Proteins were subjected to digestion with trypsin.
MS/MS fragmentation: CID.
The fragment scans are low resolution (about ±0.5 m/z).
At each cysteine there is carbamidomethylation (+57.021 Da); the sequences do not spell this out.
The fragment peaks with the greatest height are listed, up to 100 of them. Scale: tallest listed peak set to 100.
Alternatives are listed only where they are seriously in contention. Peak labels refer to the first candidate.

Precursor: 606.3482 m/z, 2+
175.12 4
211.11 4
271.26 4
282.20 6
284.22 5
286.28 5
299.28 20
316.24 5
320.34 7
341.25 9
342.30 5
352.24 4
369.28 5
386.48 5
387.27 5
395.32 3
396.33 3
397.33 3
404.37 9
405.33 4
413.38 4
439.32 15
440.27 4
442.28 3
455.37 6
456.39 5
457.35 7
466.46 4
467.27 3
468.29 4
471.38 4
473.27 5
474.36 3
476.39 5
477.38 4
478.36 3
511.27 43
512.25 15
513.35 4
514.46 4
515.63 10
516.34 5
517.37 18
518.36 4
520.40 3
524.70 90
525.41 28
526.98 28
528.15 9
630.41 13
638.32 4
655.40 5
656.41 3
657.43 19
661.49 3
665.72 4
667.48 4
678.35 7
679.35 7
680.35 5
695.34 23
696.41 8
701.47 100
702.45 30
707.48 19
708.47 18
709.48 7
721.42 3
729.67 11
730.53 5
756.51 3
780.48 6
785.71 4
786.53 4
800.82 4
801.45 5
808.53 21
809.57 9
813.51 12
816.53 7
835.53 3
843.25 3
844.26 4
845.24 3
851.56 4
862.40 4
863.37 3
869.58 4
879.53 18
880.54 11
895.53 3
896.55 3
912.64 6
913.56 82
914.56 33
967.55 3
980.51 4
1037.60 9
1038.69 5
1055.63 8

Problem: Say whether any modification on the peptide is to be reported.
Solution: No.

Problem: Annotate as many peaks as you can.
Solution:
| m/z | ion |
|---|---|
| 175.12 | y1 |
| 271.26 | a3 |
| 282.20 | b3-NH3 |
| 299.28 | b3 |
| 387.27 | y4-NH3 |
| 404.37 | y4 |
| 511.27 | b5 |
| 512.25 | b5 isotope |
| 517.37 | y5 |
| 518.36 | y5 isotope |
| 630.41 | y6 |
| 678.35 | b7-NH3 |
| 695.34 | b7 |
| 696.41 | b7 isotope |
| 701.47 | y7 |
| 702.45 | y7 isotope |
| 808.53 | b8 |
| 809.57 | b8 isotope |
| 816.53 | y8 |
| 879.53 | b9 |
| 880.54 | b9 isotope |
| 895.53 | y9-H2O |
| 896.55 | y9-NH3 |
| 913.56 | y9 |
| 914.56 | y9 isotope |
| 980.51 | b10 |
| 1037.60 | b11 |
| 1038.69 | b11 isotope |

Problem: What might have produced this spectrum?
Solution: AARPDAIIATGR - almost certain, 99%

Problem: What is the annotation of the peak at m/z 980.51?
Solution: m/z 980.51 is identified as b10, representing the first 10 residues (AARPDAIIAT), charge 1+.